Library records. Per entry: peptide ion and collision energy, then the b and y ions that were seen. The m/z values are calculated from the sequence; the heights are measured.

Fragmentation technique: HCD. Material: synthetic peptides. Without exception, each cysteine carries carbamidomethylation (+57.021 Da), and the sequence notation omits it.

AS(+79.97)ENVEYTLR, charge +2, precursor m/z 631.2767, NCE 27
175.119:70 <y1>
239.043:20 <b2>
288.203:60 <y2>
389.251:180 <y3>
447.738:20 <y7^2>
552.314:470 <y4>
581.197:10 <b5>
681.357:1000 <y5>
780.425:320 <y6>
894.468:280 <y7>
1023.511:30 <y8>

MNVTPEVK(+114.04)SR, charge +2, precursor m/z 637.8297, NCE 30
175.119:10 <y1>
246.091:430 <b2>
262.151:20 <y2>
345.159:200 <b3>
415.230:160 <y6^2>
446.207:130 <b4>
465.754:50 <y7^2>
504.289:30 <y3>
603.357:50 <y4>
732.400:30 <y5>
829.453:1000 <y6>
930.500:320 <y7>
1029.569:120 <y8>
1143.612:20 <y9>

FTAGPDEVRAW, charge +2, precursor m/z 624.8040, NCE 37
205.097:100 <y1>
249.123:210 <b2>
276.134:50 <y2>
377.182:20 <b4>
432.235:180 <y3>
436.717:360 <y7^2>
465.227:80 <y8^2>
531.304:510 <y4>
660.346:600 <y5>
775.373:600 <y6>
872.426:650 <y7>
929.448:1000 <y8>
973.474:20 <b9>
1000.485:990 <y9>
1101.532:170 <y10>

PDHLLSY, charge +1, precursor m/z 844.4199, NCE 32
269.113:40 <y2>
350.146:1000 <b3>
463.230:790 <b4>
576.314:370 <b5>
632.340:100 <y5>
663.346:200 <b6>
747.367:20 <y6>

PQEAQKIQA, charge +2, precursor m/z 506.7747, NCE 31
218.114:400 <y2>
226.119:1000 <b2>
331.198:90 <y3>
355.161:500 <b3>
398.222:100 <b7^2>
426.198:300 <b4>
458.248:60 <y8^2>
459.293:290 <y4>
554.257:580 <b5>
587.351:160 <y5>
658.388:220 <y6>
682.352:390 <b6>
787.431:390 <y7>
795.436:240 <b7>
915.489:150 <y8>

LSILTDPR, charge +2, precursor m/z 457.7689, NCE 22
175.119:10 <y1>
201.123:230 <b2>
272.172:1000 <y2>
314.207:140 <b3>
357.711:140 <y6^2>
387.199:50 <y3>
401.227:20 <y7^2>
427.292:90 <b4>
488.246:370 <y4>
528.339:20 <b5>
601.330:520 <y5>
643.366:110 <b6>
714.414:330 <y6>
801.446:190 <y7>

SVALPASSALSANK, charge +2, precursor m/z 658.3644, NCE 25
187.108:180 <b2>
258.145:1000 <b3>
371.229:290 <b4>
419.225:40 <y4>
473.254:360 <y10^2>
529.796:110 <y11^2>
532.309:10 <y5>
603.346:10 <y6>
690.378:20 <y7>
777.410:30 <y8>
848.447:30 <y9>
945.500:940 <y10>
1058.584:30 <y11>
1129.621:80 <y12>

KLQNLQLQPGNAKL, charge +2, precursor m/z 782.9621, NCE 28
242.186:50 <b2>
260.197:210 <y2>
331.234:90 <y3>
370.245:70 <b3>
445.277:30 <y4>
484.288:20 <b4>
502.298:40 <y5>
597.372:110 <b5>
599.351:1000 <y6>
653.367:140 <b12^2>
662.373:50 <y12^2>
717.415:40 <b13^2>
725.430:110 <b6>
727.410:70 <y7>
838.515:160 <b7>
840.494:100 <y8>
966.573:630 <b8>
968.552:120 <y9>
1081.636:60 <y10>
1120.647:20 <b10>
1195.679:90 <y11>
1234.690:50 <b11>
1305.727:80 <b12>
1323.738:50 <y12>
1436.822:20 <y13>

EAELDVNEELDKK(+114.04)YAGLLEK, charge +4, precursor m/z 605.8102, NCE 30
147.113:190 <y1>
201.087:140 <b2>
276.155:80 <y2>
330.130:90 <b3>
389.239:140 <y3>
518.295:50 <y8^2>
543.265:50 <b13^3>
558.241:130 <b5>
559.345:360 <y5>
582.343:160 <y9^2>
621.667:70 <y15^3>
630.382:320 <y6>
639.856:350 <y10^2>
657.309:50 <b6>
660.009:90 <y16^3>
696.398:590 <y11^2>
697.704:120 <y17^3>
760.920:520 <y12^2>
771.352:120 <b7>
793.445:220 <y7>
814.394:370 <b13^2>
825.441:580 <y13^2>
882.462:1000 <y14^2>
931.997:220 <y15^2>
989.510:370 <y16^2>
1035.583:90 <y8>

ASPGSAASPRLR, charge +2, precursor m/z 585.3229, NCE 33
159.076:30 <b2>
175.119:70 <y1>
288.203:10 <y2>
313.151:30 <b4>
385.735:10 <y7^2>
429.251:20 <y8^2>
471.220:10 <b6>
506.288:1000 <y10^2>
541.357:20 <y4>
549.804:150 <y11^2>
628.389:30 <y5>
699.426:30 <y6>
770.463:20 <y7>
857.495:10 <y8>
914.517:20 <y9>
995.527:10 <b11>
1011.569:20 <y10>